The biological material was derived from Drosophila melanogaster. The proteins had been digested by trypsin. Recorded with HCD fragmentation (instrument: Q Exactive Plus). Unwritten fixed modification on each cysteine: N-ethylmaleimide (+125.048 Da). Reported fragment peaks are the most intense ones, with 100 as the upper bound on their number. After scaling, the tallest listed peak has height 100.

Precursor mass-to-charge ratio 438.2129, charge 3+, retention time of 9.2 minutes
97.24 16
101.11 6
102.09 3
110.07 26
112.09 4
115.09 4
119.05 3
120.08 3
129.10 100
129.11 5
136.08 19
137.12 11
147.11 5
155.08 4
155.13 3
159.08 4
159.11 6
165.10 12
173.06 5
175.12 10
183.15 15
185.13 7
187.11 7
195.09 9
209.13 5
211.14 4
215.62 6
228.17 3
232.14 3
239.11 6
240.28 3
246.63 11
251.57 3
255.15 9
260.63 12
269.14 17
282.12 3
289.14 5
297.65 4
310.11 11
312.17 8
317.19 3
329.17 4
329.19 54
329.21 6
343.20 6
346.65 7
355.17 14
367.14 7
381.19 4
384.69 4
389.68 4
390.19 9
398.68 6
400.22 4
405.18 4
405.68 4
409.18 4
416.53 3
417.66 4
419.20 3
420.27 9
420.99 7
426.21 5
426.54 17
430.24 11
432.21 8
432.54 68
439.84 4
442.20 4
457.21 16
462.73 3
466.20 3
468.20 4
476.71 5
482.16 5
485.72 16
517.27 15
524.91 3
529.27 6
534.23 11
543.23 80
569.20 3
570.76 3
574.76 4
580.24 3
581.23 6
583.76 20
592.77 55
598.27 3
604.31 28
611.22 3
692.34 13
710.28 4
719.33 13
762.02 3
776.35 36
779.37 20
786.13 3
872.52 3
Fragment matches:
175.12 y1
232.14 y2
329.19 y3
165.10 y3²⁺
430.24 y4
215.62 y4²⁺
517.27 y5
604.31 y6
719.33 y7
776.35 y8
457.21 y9²⁺
485.72 y10²⁺
543.23 y11²⁺
592.77 y12²⁺
228.17 b2
343.20 b3
400.22 b4
269.14 b5²⁺
297.65 b6²⁺
355.17 b7²⁺
398.68 b8²⁺
442.20 b9²⁺
312.17 y3-NH3
476.71 y10-H2O²⁺
534.23 y11-H2O²⁺
583.76 y12-H2O²⁺
211.14 b2-NH3
260.63 b5-NH3²⁺
289.14 b6-NH3²⁺
346.65 b7-NH3²⁺
389.68 b8-H2O²⁺
101.11 a1
432.21 prec-H2O³⁺
432.54 prec-NH3³⁺
173.06 internal N[+0.9840]G
195.09 internal GH
310.11 internal N[+0.9840]GH
367.14 internal N[+0.9840]GHG
409.18 internal VN[+0.9840]GH
110.07 imm H
112.09 imm R-NH3
Sequence: KVN[+0.9840]GHGDSSTPGR 0.99
Molecular formula: C52H85N19O21
Theoretical neutral mass: 1311.6167 Da
Precursor error: +0.1 ppm
Intensity explained: 59%
Backbone bonds with an ion: 12 of 12
From protein: Nucleosomal histone kinase 1 (ball, Q7KRY6)
Protein positions: 573-585
Protein's organism: Drosophila melanogaster